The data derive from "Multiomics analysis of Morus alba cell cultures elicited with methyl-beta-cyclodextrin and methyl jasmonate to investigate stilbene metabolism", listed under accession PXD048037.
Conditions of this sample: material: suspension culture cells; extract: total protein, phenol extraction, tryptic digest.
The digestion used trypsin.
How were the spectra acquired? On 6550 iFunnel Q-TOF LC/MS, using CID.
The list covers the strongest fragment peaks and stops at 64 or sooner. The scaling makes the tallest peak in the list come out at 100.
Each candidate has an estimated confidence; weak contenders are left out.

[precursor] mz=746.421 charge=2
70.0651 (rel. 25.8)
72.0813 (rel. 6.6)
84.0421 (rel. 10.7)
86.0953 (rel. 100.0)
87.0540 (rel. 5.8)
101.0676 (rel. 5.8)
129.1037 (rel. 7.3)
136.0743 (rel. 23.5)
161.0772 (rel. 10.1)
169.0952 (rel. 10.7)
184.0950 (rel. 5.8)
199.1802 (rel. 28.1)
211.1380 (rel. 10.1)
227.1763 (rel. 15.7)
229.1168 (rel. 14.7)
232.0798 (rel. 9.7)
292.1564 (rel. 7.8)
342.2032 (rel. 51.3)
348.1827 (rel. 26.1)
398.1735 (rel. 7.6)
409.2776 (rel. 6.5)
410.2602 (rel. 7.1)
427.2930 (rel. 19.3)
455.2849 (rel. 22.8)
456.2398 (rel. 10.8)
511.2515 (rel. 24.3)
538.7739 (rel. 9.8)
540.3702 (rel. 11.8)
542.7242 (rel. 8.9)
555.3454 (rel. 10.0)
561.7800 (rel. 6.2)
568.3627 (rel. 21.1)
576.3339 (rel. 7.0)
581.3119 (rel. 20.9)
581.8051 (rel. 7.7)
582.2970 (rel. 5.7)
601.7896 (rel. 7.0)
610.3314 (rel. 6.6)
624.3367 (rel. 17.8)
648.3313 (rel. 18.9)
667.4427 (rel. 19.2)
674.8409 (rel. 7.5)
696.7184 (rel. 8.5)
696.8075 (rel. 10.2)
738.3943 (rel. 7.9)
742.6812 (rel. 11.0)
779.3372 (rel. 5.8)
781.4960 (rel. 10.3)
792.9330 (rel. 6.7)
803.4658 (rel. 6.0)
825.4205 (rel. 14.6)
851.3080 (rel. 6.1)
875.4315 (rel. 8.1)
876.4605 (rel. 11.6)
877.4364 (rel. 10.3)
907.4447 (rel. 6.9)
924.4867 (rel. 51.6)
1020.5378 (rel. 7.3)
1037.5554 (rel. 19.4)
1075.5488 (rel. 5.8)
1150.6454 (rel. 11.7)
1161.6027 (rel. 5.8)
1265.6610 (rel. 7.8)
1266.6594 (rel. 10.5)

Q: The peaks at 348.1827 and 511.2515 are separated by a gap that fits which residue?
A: A residue mass of 163.0633, that of tyrosine (Y), matches the observed gap of 163.0688.

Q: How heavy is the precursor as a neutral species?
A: 1490.827 Da [(m/z − 1.00728) × 2].

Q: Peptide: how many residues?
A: Peptide length = 13 residues.

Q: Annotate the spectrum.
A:
y3: 348.1827
y4: 511.2515
y5: 624.3367
y7: 825.4205
y8: 924.4867
y9: 1037.5554
y10: 1150.6454
y11: 1265.6610
b2: 227.1763
b3: 342.2032
b4: 455.2849
b5: 568.3627
b6: 667.4427
b7: 781.4960
y1-H2O: 129.1037
y8-NH3: 907.4447
y9-NH3: 1020.5378
a2: 199.1802
a4: 427.2930
int LD: 229.1168
immonium V: 72.0813
immonium L/I: 86.0953
immonium N: 87.0540
immonium Y: 136.0743
y11+i: 1266.6594

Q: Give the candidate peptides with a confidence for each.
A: LLDLIVNSLYSNK (very high, 99%)

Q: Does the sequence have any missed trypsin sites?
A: No missed cleavages.